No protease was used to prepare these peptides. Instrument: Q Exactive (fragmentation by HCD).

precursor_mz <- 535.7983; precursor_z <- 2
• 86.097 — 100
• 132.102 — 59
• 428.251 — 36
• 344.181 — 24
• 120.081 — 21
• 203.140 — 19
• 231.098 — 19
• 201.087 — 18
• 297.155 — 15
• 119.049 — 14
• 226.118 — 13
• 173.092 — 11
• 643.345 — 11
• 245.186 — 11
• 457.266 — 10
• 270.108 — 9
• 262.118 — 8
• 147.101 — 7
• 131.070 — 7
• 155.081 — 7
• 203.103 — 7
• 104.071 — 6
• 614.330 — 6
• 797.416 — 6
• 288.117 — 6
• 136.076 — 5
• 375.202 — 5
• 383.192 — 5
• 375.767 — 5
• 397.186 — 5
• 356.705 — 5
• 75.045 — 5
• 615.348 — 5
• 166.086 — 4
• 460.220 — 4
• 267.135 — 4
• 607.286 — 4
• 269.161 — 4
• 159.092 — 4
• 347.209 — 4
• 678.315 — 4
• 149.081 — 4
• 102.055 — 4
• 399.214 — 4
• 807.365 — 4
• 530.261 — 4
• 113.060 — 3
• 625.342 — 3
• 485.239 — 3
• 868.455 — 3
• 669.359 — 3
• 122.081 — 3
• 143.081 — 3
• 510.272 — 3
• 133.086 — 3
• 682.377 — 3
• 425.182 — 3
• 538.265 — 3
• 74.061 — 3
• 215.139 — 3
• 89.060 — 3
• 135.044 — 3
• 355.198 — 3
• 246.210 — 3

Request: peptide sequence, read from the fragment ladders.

The precursor sits at m/z 535.7983 with charge 2+, so the neutral mass is 1069.582 Da.

y ions read from the C-terminal end; the starting point is water plus a proton (19.018):
y1 132.102: +113.084 = L/I
y2 203.140: +71.038 = A
y? 428.251: +225.111 = a gap (could be P + Q, in either order)
y? 614.330: +186.079 = W
Beyond the last y ion, up to the whole peptide (MH+): 456.26 = an unassigned stretch

b-ion series, N-terminus onward, starting at 1.007 (a proton):
b2 231.098: +230.091 = a gap (could be E + T, or M + V, in either order)
b3 344.181: +113.083 = L/I
b4 457.266: +113.085 = L/I
b5 643.345: +186.079 = W
b7 797.416: +154.071 = a gap (could be G + P, in either order)
b8 868.455: +71.039 = A
Step from the final b ion to the whole peptide (MH+ - H2O): 184.12 = a gap (could be A + L/I, in either order)

Partial sequence: [230.091 Da]LLW[154.071 Da]AAL. Leu and Ile weigh the same, so both are written L.

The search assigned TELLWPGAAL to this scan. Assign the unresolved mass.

Gap 230.091 -> TE (230.090)
Gap 154.071 -> PG (154.074)
Total: 1069.581 Da calculated, 1069.582 Da from the precursor.

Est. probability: 99%
Annotated peaks:
mz,ion
132.102,y1
203.140,y2
428.251,y5
614.330,y6
231.098,b2
344.181,b3
457.266,b4
643.345,b5
797.416,b7
868.455,b8
74.061,a1
203.103,a2
615.348,a5
143.081,internal AA
155.081,internal PG
226.118,internal PGA
297.155,internal PGAA
86.097,imm. L/I
102.055,imm. E
159.092,imm. W